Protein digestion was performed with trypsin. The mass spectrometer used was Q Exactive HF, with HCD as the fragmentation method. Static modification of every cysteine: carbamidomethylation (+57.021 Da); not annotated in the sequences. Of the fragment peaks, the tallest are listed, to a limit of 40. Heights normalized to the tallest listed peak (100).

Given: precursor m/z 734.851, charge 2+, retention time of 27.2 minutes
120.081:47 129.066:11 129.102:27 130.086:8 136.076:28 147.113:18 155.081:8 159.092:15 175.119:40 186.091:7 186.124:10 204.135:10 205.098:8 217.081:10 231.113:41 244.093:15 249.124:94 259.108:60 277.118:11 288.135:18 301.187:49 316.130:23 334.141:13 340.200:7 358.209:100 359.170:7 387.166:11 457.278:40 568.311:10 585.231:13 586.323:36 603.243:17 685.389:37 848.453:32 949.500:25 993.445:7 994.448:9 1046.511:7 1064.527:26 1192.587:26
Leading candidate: EFGADTYVEVGPGK
Probability: 99%
Mods: none
Bond coverage: 12 of 13
Neutral mass: 1467.687 Da
Labelled peaks: 358.209 y4, 249.124 a2, 259.108 b2-H2O, 301.187 y3, 120.081 imm. F, 457.278 y5, 685.389 y7, 586.323 y6, 848.453 y8, 136.076 imm. Y, 129.102 y1-H2O, 1064.527 y10, 1192.587 y12, 949.500 y9, 316.130 b3-H2O, 147.113 y1, 603.243 b6-H2O, 244.093 internal-GAD, 334.141 b3, 387.166 b4-H2O, 277.118 b2, 129.066 internal-GA, 568.311 y6-H2O, 204.135 y2, 186.124 y2-H2O, 217.081 internal-DT, 130.086 y1-NH3, 205.098 internal-FG, 155.081 internal-GP, 1046.511 y10-H2O, 340.200 y4-H2O